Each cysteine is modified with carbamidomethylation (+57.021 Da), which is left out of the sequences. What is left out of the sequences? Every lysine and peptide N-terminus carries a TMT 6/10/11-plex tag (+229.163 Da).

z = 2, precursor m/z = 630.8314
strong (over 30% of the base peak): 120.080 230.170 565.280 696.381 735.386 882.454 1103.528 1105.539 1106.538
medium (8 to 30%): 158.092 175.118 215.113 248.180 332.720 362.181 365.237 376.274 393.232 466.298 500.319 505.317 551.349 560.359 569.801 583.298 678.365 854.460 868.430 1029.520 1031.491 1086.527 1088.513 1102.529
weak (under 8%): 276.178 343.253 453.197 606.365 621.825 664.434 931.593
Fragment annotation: y1 +R = 175.118, y5 = 583.298, y6 +L = 696.381, y8 +GD = 868.430, b1 +Y = 393.232, b3 +GD = 565.280, b4 +L = 678.365, b5 +G = 735.386, b6 +F = 882.454, b7 +F = 1029.520, y1-NH3 = 158.092, y2-NH3 = 215.113, y3-NH3 = 362.181, a1 = 365.237, a6 = 854.460, prec-H2O^2 = 621.825, imm. F = 120.080, whole tag = 230.170
Proposed peptides:
1. YGDLGFFGR (0.99)
Modifications: only the fixed ones
Formula: C57[13C]4H86N13[15N]O15
Calculated mass: 1259.6502 Da
Bond coverage: 7 of 8
Species: Chaetomium thermophilum
Neutral mass: 1259.648 Da

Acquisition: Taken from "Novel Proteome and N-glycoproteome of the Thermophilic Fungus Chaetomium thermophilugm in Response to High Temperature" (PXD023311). This one is from Thermochaetoides thermophila. The sample: strain: CGMCC 3.17990; material: mycelium; medium: CCM medium; time: 3 days growth; temperature: 30, 50 and 55 °C mixed in one TMT set; fraction: 17. Protein cleavage by trypsin. Instrument: Q Exactive Plus, HCD.